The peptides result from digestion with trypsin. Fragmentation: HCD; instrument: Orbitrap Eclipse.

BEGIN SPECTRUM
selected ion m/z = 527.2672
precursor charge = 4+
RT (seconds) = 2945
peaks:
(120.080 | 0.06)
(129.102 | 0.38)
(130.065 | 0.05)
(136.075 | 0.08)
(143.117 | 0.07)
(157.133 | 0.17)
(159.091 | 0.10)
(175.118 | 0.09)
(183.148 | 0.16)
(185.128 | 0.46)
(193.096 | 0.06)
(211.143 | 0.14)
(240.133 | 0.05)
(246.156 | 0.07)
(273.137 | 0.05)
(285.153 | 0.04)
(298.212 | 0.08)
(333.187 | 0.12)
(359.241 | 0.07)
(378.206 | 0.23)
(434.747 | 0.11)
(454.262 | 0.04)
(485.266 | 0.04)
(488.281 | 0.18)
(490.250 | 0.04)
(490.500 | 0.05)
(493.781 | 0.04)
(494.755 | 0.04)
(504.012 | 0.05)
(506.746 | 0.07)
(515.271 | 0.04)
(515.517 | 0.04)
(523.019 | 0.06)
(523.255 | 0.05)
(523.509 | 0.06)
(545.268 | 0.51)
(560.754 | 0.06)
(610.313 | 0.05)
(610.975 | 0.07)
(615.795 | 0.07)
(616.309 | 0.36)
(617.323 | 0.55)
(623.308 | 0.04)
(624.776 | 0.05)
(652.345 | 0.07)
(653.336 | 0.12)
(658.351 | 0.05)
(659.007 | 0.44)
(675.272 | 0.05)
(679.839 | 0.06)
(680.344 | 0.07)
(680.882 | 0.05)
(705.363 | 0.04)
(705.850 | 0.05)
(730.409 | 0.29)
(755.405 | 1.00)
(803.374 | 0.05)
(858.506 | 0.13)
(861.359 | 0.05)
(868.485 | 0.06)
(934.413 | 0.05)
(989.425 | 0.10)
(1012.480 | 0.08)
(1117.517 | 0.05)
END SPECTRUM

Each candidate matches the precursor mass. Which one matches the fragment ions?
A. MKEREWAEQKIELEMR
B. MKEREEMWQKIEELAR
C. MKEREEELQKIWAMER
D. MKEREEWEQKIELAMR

Selected: B, MKEREEMWQKIEELAR.

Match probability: 0.99
Assigned peaks:
159.091: imm. W
175.118: y1
246.156: y2
359.241: y3
485.266: y8-17^2
488.281: y4
493.781: y8^2
560.754: b8^2
616.309: y14^3
617.323: y5
624.776: b9^2
652.345: y10^2
659.007: y15^3
730.409: y6
803.374: b6
858.506: y7
934.413: b7
Probably mixed in: ALLPLPDGTR, charge 2, m/z 526.81; its peaks: b2 185.128, b3 298.212, y3 333.187, y5 545.268, y6 658.351, y7 755.405, y8 868.485